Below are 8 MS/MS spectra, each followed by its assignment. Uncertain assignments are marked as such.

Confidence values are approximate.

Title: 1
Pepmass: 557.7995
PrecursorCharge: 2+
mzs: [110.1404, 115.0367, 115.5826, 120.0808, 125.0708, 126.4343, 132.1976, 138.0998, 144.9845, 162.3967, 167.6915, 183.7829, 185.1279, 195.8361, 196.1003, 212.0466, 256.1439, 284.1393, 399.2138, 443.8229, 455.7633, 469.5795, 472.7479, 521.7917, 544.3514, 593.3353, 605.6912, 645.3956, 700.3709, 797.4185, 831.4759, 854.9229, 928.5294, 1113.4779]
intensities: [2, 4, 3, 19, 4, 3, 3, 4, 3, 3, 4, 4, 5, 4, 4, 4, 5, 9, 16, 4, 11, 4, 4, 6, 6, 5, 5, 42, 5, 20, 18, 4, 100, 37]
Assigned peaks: imm. F at 120.0808 | y1 at 185.1279 | PW-CO internal at 256.1439 | PW internal at 284.1393 | y7-H2O^2 at 455.7633 | y4 at 544.3514 | y5 at 645.3956 | y6 at 831.4759 | y7 at 928.5294
Best hit: GEPWTFLVR[Label:13C(6)15N(4)]
Estimated probability: 99%
Modified residues: a heavy SILAC label on R9
Precursor error: -0.2 ppm

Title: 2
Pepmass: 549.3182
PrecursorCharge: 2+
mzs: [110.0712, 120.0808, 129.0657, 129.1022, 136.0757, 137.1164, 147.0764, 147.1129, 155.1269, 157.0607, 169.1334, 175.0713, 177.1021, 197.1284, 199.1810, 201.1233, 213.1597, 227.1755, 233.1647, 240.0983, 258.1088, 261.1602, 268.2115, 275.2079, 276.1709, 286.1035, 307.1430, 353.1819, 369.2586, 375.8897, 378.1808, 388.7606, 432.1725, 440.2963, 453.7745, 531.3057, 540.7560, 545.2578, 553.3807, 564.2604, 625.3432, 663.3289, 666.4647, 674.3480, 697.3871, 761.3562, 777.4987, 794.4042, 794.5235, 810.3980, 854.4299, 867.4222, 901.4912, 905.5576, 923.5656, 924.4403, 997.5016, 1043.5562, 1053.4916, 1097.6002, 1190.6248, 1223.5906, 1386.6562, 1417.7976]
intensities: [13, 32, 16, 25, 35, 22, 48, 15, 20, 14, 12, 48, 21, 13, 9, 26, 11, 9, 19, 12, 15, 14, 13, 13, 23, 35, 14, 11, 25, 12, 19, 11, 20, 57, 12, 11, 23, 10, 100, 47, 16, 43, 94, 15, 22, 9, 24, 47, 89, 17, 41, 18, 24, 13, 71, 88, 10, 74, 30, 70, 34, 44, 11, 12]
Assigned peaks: y1-H2O at 137.1164 | a2 at 147.0764 | y1 at 155.1269 | b2-H2O at 157.0607 | b2 at 175.0713 | y2 at 268.2115 | b3-H2O at 286.1035 | y3 at 369.2586 | y7-H2O^2 at 388.7606 | b4 at 432.1725 | y4 at 440.2963 | y8-NH3^2 at 453.7745 | b5 at 545.2578 | y5 at 553.3807 | y6 at 666.4647 | y7-NH3 at 777.4987 | y7 at 794.5235 | y8-H2O at 905.5576 | y8 at 923.5656
Best hit: SSEQILATLK[Label:13C(6)15N(2)]
Estimated probability: 99%
Modified residues: a heavy SILAC label on K10
Precursor error: -0.1 ppm

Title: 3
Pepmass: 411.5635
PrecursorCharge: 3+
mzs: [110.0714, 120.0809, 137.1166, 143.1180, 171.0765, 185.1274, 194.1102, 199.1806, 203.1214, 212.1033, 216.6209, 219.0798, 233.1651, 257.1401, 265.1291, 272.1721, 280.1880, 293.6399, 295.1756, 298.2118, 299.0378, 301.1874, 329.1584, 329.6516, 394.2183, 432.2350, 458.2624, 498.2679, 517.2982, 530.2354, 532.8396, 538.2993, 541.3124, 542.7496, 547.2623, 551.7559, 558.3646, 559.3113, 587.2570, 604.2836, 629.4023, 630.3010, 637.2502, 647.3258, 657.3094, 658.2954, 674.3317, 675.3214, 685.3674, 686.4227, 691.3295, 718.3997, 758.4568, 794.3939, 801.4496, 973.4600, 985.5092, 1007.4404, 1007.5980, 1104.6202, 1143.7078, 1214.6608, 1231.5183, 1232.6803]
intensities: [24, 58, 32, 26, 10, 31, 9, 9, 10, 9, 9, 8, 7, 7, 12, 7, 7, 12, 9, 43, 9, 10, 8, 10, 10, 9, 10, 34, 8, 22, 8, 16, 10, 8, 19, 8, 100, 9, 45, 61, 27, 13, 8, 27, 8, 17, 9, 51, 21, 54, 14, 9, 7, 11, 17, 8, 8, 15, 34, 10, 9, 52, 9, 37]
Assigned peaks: imm. H at 110.0714 | imm. F at 120.0809 | y1 at 185.1274 | b3^2 at 216.6209 | b4-H2O^2 at 265.1291 | b5-H2O^2 at 293.6399 | b2 at 295.1756 | y2 at 298.2118 | b6-H2O^2 at 329.1584 | b6-NH3^2 at 329.6516 | b3 at 432.2350 | b4-NH3 at 530.2354 | b4 at 547.2623 | y4 at 558.3646 | b5-NH3 at 587.2570 | b5 at 604.2836 | y5 at 629.4023 | a6 at 647.3258 | b6-H2O at 657.3094 | b6-NH3 at 658.2954 | b6 at 675.3214 | y6 at 686.4227 | y7 at 801.4496 | y9 at 1104.6202 | prec at 1232.6803
Best hit: QR[Label:13C(6)15N(4)]HDGAFLIR[Label:13C(6)15N(4)]
Estimated probability: 99%
Modified residues: a heavy SILAC label on R2 and a heavy SILAC label on R10
Precursor error: -0.2 ppm

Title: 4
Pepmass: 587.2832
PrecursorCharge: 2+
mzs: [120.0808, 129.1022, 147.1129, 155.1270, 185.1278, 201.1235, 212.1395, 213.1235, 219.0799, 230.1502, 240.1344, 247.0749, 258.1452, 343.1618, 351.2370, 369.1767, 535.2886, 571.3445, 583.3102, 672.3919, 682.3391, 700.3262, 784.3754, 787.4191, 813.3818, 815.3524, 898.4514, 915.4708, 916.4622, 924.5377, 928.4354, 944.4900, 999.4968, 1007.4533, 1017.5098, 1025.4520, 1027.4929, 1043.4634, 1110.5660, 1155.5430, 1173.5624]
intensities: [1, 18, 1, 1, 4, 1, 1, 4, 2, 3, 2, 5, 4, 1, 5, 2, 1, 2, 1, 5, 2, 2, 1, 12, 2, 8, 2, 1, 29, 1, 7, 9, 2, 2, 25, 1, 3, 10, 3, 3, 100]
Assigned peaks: y1 at 185.1278 | b4 at 343.1618 | y2 at 351.2370 | y6-H2O at 813.3818 | y7 at 944.4900 | prec at 1173.5624
Best hit: GGDLMAYDR[Label:13C(6)15N(4)]R[Label:13C(6)15N(4)]
Estimated probability: 55%
Lower-ranked matches: none of these [45%]

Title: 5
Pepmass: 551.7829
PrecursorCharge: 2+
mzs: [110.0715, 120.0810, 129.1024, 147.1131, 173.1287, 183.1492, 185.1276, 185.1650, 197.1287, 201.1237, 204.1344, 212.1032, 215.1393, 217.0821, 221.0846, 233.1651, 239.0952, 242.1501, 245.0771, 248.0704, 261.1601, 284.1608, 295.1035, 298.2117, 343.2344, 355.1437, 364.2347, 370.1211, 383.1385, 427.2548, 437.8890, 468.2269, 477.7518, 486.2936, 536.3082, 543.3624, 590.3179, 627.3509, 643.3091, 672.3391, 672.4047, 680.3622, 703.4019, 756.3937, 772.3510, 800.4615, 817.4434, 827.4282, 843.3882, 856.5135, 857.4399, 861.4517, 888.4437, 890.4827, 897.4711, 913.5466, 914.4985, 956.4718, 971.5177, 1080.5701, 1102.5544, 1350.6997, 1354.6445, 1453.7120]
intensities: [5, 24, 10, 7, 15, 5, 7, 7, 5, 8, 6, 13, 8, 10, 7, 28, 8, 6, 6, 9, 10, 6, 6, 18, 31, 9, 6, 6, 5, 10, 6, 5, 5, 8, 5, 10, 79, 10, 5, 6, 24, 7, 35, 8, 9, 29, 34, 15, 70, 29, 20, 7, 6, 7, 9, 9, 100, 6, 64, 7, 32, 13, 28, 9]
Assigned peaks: y1 at 185.1276 | y2 at 298.2117 | b4-NH3 at 383.1385 | y3 at 427.2548 | y8-NH3^2 at 477.7518 | y4 at 590.3179 | y5 at 703.4019 | y6 at 817.4434 | y7-NH3 at 897.4711 | y7 at 914.4985 | y8 at 971.5177 | prec at 1102.5544
Best hit: MGPNIYELR[Label:13C(6)15N(4)]
Estimated probability: 99%
Modified residues: a heavy SILAC label on R9
Precursor error: -0.4 ppm

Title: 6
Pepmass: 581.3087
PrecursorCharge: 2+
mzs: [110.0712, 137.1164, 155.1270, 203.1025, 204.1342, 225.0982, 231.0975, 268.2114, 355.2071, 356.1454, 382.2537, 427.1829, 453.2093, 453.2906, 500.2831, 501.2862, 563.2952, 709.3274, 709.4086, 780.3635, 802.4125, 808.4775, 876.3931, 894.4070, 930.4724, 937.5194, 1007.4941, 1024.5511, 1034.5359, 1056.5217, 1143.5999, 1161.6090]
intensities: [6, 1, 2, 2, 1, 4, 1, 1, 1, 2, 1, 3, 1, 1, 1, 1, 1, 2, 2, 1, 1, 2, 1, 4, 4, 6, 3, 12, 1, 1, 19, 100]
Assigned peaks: imm. H at 110.0712 | y1-H2O at 137.1164 | y1 at 155.1270 | b2 at 225.0982 | y2 at 268.2114 | y6^2 at 355.2071 | y3 at 382.2537 | b4 at 453.2093 | y4 at 453.2906 | b6 at 709.3274 | y6 at 709.4086 | b7 at 780.3635 | y7 at 808.4775 | b8-H2O at 876.3931 | b8 at 894.4070 | y8 at 937.5194 | b9 at 1007.4941 | y9 at 1024.5511 | prec at 1161.6090
Best hit: HSEVQQANLK[Label:13C(6)15N(2)]
Estimated probability: 99%
Modified residues: a heavy SILAC label on K10
Precursor error: -0.1 ppm

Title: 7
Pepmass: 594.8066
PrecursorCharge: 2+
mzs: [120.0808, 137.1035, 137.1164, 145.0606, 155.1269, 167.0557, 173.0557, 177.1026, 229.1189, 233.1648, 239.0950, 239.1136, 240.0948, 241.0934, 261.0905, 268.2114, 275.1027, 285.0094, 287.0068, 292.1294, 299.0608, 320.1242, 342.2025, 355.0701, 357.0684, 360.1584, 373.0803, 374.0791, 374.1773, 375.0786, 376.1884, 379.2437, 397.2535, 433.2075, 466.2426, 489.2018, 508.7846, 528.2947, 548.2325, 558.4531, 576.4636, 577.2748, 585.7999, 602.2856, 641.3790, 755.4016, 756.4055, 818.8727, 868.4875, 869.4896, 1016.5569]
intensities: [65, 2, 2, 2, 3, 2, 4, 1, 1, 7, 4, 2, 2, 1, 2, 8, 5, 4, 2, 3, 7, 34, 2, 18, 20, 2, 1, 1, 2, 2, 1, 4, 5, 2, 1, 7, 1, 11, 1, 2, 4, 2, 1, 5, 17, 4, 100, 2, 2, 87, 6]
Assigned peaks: imm. F at 120.0808 | y1-H2O at 137.1164 | a2 at 145.0606 | y1 at 155.1269 | b2 at 173.0557 | ID internal at 229.1189 | ME internal at 261.0905 | y2 at 268.2114 | a3 at 292.1294 | b3 at 320.1242 | IDL internal at 342.2025 | DLM internal at 360.1584 | LME internal at 374.1773 | FID internal at 376.1884 | y3-H2O at 379.2437 | y3 at 397.2535 | b4 at 433.2075 | DLME internal at 489.2018 | y8^2 at 508.7846 | y4 at 528.2947 | b5 at 548.2325 | prec-H2O^2 at 585.7999 | y5 at 641.3790 | y6 at 756.4055 | y7 at 869.4896 | y8 at 1016.5569
Best hit: DGFIDLMELK[Label:13C(6)15N(2)]
Estimated probability: 99%
Modified residues: a heavy SILAC label on K10
Precursor error: -0.1 ppm

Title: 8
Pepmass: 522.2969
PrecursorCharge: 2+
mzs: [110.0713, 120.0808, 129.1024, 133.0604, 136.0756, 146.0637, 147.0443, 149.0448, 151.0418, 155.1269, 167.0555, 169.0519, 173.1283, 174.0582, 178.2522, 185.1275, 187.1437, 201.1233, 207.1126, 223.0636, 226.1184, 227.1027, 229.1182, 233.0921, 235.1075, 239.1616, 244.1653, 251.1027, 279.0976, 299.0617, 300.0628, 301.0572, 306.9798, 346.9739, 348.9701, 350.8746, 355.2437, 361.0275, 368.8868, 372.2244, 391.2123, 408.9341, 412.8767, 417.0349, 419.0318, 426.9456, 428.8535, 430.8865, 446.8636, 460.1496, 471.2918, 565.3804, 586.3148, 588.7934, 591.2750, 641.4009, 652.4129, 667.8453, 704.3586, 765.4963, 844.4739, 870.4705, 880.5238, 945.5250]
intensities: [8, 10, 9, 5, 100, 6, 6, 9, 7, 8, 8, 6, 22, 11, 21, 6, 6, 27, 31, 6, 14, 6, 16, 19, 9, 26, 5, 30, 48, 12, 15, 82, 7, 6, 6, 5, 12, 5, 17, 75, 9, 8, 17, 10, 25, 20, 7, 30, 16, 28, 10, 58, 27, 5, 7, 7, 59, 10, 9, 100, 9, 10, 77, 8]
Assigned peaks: imm. Y at 136.0756 | y1 at 155.1269 | a2 at 251.1027 | b2 at 279.0976 | y3 at 355.2437 | y5 at 565.3804 | y6 at 652.4129 | y7 at 765.4963 | y8 at 880.5238
Best hit: YDLSPITVK[Label:13C(6)15N(2)]
Estimated probability: 99%
Modified residues: a heavy SILAC label on K9
Precursor error: +0.2 ppm

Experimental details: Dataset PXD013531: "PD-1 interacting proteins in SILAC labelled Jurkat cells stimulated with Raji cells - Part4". Species: Homo sapiens. Proteins were proteolysed with trypsin. Instrument for these spectra: Orbitrap Fusion Lumos. Where isotope peaks gave a fragment's charge, it was converted to its singly charged m/z.